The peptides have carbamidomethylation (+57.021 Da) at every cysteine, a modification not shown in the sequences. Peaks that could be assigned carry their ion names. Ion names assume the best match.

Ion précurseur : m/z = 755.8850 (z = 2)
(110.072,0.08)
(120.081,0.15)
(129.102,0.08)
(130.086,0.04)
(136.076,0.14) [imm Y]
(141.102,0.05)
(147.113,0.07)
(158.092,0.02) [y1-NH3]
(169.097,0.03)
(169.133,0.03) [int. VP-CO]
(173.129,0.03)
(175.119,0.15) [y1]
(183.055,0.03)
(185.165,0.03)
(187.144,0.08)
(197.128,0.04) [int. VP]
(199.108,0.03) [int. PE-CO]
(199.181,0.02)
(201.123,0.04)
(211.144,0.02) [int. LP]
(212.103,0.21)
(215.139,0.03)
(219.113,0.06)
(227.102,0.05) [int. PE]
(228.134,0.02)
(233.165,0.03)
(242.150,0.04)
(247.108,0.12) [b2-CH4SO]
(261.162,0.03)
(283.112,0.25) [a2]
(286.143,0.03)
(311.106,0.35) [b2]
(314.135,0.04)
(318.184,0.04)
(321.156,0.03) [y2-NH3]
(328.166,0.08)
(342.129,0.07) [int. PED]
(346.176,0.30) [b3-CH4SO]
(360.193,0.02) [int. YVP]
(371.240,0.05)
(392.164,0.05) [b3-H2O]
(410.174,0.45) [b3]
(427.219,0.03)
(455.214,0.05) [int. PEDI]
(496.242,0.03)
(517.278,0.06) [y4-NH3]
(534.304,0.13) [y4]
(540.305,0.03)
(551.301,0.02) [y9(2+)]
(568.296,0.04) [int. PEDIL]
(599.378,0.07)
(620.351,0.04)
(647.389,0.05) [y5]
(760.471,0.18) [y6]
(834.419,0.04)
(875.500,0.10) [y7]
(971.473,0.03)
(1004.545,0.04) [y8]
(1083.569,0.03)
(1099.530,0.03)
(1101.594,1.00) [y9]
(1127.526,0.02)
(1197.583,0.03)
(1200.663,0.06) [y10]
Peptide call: M[+15.9949]YVPEDILPVYR, probability 99%
Mods: oxidation on M1
Elemental formula: C70H107N15O20S
Calculated mass: 1509.7538 Da
Error: +1.1 ppm
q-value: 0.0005
Protein match: Pyridoxal kinase (LOC118269216, A0A2H1V1A9)
Location: 123-134
Taxon: Spodoptera frugiperda
Neutral mass: 1509.755 Da
Order not fixed by the main ion series: M1-Y2, P9-Y11

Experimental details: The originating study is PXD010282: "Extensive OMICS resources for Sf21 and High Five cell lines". Species in the dataset: Spodoptera frugiperda and Trichoplusia ni. The sample: strain: Sf21; material: cells; extract: tryptic peptides, high pH reversed-phase prefractionated; method: MaxQuant Andromeda peak list, HCD FTMS. Digestion of the proteins employed trypsin. The peak lists were processed by MaxQuant, which moves fragments of known charge to their 1+ m/z.